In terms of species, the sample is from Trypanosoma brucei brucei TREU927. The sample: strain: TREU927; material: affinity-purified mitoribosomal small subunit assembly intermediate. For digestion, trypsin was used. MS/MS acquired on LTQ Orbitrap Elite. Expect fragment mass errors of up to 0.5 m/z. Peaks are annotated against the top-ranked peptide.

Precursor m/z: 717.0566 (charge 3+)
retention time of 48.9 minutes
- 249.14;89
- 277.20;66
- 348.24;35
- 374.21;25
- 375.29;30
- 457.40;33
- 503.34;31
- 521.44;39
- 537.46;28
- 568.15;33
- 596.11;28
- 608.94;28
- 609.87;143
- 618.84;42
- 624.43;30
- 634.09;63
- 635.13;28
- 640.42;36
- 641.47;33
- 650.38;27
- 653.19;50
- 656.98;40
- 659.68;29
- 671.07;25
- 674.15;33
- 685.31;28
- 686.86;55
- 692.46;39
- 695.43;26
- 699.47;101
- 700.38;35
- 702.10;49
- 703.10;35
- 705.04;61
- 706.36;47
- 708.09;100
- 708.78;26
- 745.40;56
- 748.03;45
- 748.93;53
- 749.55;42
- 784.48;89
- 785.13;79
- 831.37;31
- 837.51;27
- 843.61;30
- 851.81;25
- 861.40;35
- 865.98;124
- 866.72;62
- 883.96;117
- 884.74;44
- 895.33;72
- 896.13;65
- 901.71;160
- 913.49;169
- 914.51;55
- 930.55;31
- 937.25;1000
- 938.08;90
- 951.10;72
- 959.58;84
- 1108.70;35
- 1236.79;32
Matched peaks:
| m/z | ion |
|---|---|
| 937.25 | y19++ |
| 913.49 | y9 |
| 901.71 | y18++ |
| 609.87 | b12-H2O++ |
| 865.98 | y17++ |
| 249.14 | a2 |
| 784.48 | y16++ |
| 277.20 | b2 |
| 745.40 | y7 |
| 914.51 | y9 iso1 |
| 748.93 | y15++ |
| 618.84 | b12++ |
| 692.46 | y14++ |
| 521.44 | y10++ |
| 1108.70 | b11 |
| 348.24 | b3 |
| 1236.79 | b12 |
Peptide: YLAAYALASLAKPAPTADDVK
Assignment confidence: 0.99
Not ruled out: none
Mods: none | Theoretical neutral mass: 2148.1467 Da | Error: +0.6 ppm | Cleavages seen: 9 of 20 | Protein: 60S acidic ribosomal protein, putative (Tb09.160.4200, Q38EY6) | Taxon: Trypanosoma brucei | Measured neutral mass: 2148.148 Da | Order taken from the database: Y1-L2, A8-A11, P13-A14, P15-K21